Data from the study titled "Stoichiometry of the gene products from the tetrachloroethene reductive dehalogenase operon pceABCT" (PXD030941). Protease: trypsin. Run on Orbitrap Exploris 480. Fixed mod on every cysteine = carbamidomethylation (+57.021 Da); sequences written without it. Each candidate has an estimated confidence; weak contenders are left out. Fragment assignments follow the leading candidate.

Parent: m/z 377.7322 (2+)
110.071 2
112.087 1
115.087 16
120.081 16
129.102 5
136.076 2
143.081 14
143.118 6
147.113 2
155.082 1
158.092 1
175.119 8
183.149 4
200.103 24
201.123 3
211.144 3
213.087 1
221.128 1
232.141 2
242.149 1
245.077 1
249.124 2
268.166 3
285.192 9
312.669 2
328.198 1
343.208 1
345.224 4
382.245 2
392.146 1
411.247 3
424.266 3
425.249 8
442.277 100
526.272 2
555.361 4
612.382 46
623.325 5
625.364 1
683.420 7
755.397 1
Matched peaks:
ion	m/z
y(1)+	175.119
y(2)+	232.141
y(3)+	345.224
y(4)+	442.277
y(5)+	555.361
y(6)+	612.382
y(7)+	683.420
b(2)+	143.081
b(3)+	200.103
y(1)-NH3+	158.092
y(3)-NH3+	328.198
y(4)-H2O+	424.266
y(4)-NH3+	425.249
a(2)+	115.087
internal LP-CO	183.149
internal LP	211.144
internal AGL	242.149
internal GLP	268.166
immonium R-NH3	112.087
Putative peptide: AAGLPLGR (very high)
Mods: none
Formula: C33H59N11O9
Calculated monoisotopic mass: 753.4497 Da
Cleavages seen: 7 of 7
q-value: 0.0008
Order not shown by the fragments: none